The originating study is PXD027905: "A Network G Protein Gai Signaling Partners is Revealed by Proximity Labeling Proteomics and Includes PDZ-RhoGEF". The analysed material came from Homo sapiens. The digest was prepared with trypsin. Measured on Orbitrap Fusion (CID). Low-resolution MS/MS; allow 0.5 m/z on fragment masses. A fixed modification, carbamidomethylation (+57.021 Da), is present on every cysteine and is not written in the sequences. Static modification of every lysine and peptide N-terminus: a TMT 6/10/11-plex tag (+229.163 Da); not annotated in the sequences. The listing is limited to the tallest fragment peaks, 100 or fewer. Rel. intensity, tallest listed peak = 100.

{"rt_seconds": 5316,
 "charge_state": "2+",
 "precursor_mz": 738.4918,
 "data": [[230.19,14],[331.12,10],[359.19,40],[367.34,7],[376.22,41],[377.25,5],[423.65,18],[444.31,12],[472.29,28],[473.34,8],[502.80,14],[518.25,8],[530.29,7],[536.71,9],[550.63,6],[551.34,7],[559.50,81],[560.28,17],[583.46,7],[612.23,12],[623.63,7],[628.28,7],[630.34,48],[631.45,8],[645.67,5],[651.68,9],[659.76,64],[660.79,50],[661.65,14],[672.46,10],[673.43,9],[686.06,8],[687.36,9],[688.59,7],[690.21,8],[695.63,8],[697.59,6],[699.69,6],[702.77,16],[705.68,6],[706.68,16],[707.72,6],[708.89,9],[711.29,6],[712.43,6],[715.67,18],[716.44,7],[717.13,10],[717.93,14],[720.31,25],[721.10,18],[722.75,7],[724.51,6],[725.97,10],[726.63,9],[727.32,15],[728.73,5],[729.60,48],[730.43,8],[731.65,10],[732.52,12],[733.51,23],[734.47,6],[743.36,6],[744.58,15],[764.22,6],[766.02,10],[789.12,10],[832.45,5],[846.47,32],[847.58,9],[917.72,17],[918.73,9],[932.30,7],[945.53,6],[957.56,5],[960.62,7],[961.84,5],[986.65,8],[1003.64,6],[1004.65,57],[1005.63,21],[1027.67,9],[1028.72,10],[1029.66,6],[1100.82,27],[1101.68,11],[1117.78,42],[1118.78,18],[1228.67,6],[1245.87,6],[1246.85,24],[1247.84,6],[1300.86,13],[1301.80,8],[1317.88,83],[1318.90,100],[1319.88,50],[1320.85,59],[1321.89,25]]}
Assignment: ELSALKK
ID confidence: 99%
Modifications: only the fixed ones | Calculated monoisotopic mass: 1474.9691 Da | Intensity explained: 35% | Source protein: Proliferation marker protein Ki-67 (MKI67, P46013) | Residues: 1403-1409 | Species: Homo sapiens
What each peak is: 559.50 -> y6^2 or b3; 1004.65 -> y5; 729.60 -> p-18^2; 630.34 -> b4; 1117.78 -> y6; 376.22 -> y1; 359.19 -> b1; 846.47 -> y3; 472.29 -> b2; 733.51 -> y2; 1005.63 -> y5+i; 1118.78 -> y6+i; 917.72 -> y4; 502.80 -> y5^2; 444.31 -> a2; 331.12 -> a1; 918.73 -> y4+i; 847.58 -> y3+i; 473.34 -> b2+i; 986.65 -> y5-18; 631.45 -> b4+i; 734.47 -> y2+i; 743.36 -> b5; 377.25 -> y1+i